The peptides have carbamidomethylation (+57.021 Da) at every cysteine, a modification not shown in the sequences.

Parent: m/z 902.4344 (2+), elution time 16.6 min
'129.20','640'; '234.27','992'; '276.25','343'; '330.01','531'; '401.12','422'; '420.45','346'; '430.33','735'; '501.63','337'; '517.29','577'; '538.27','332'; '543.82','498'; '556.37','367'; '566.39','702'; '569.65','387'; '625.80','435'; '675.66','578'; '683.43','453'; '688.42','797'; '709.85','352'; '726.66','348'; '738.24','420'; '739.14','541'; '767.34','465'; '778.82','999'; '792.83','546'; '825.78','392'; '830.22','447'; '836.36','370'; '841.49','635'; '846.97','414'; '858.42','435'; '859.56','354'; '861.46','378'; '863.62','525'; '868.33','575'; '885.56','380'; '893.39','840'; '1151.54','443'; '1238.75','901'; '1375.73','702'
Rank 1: NSAGVHSATNFSNSPVSK
ID confidence: firm
Runners-up: none in contention
Modifications: none | Precursor error: -0.3 ppm | Bonds covered: 7 of 17 | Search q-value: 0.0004 | Protein: Ribonuclease E (rne, P57429) | Measured neutral mass: 1802.854 Da | Stretches of unproven order: N1-G4, A8-N13, P15-V16, S17-K18
Matched peaks: y1-H2O at 129.20 | y2 at 234.27 | b4 at 330.01 | y4 at 430.33 | y5 at 517.29 | b6 at 566.39 | y13++ at 688.42 | y14++ at 738.24 | p-H2O++ at 893.39 | y11 at 1151.54 | y12 at 1238.75 | y13 at 1375.73

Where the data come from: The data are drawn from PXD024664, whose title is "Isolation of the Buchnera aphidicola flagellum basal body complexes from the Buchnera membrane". The specimen is from Buchnera aphidicola str. APS (Acyrthosiphon pisum). Recorded for this sample: strain: APS (symbiont of Acyrthosiphon pisum); material: Buchnera cells isolated from pea aphids; host: Acyrthosiphon pisum line LSR1, 4th instar. The enzyme used for digestion was trypsin. The data come from Orbitrap Fusion. MS2 resolution: low (0.5 m/z tolerance).